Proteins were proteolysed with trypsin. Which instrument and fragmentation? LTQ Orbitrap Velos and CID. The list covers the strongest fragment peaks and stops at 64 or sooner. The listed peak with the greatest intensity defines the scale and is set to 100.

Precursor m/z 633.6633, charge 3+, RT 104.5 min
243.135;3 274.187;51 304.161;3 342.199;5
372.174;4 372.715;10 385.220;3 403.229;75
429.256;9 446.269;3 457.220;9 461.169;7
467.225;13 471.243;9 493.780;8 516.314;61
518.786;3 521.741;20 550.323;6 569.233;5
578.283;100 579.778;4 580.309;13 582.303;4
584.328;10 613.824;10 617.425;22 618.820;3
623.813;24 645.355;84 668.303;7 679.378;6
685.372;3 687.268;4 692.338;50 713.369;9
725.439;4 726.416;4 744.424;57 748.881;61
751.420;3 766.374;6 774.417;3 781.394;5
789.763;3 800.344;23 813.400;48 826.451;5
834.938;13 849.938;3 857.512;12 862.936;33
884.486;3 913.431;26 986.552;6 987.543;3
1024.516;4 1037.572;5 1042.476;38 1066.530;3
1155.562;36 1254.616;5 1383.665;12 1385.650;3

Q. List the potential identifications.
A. MVDDPELLELVELEVR
Confidence: 0.99

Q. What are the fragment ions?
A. y2 (274.187), y3 (403.229), y4 (516.314), y5 (645.355), y6 (744.424), y6^2 (372.715), y7 (857.512), y7^2 (429.256), y8 (986.552), y8^2 (493.780), y9^2 (550.323), y14^2 (834.938), b4 (461.169), b6 (687.268), b7 (800.344), b8 (913.431), b9 (1042.476), b10 (1155.562), b11 (1254.616), b12 (1383.665), y3-H2O (385.220), y6-H2O (726.416), int(EL) (243.135), int(ELV) (342.199), int(ELE) (372.174), int(ELVE) (471.243)

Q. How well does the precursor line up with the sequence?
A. The m/z calculates to 633.6642, so the error is -1.4 ppm.